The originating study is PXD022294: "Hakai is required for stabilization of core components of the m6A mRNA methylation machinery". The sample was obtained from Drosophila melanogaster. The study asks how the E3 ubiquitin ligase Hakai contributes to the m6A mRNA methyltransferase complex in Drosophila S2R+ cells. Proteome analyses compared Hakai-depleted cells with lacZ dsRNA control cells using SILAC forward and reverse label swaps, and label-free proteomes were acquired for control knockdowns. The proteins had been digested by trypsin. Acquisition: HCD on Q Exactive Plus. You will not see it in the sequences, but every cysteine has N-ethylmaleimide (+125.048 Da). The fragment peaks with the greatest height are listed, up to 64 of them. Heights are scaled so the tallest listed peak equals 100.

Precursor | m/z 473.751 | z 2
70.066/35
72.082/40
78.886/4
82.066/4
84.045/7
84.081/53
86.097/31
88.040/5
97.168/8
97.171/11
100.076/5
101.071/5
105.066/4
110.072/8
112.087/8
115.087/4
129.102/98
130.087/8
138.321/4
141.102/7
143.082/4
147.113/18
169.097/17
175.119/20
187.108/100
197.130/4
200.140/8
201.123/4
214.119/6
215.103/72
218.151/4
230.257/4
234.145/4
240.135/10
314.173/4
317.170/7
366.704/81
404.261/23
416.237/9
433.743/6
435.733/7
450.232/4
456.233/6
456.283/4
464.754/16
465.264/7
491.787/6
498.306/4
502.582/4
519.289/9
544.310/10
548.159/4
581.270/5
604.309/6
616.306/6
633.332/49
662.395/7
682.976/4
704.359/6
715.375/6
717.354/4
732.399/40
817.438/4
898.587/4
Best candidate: DVVNDTRK [99%]
Modifications: none; Chemical formula: C38H67N13O15; Theoretical neutral mass: 945.4880 Da; Intensity explained: 66%; Species: Drosophila melanogaster
Explained peaks: y_1 +K at 147.113 | y_3 +TR at 404.261 | y_4 +D at 519.289 | y_5 +N at 633.332 | y_5 2+ at 317.170 | y_6 +V at 732.399 | y_6 2+ at 366.704 | y_7 2+ +V at 416.237 | b_2 +DV at 215.103 | b_3 +V at 314.173 | y_1-H2O at 129.102 | y_1-NH3 at 130.087 | y_5-NH3 at 616.306 | y_6-NH3 at 715.375 | a_1 at 88.040 | a_2 at 187.108 | int. VN at 214.119 | imm. V at 72.082 | imm. K-NH3 at 84.081 | imm. R-NH3 at 112.087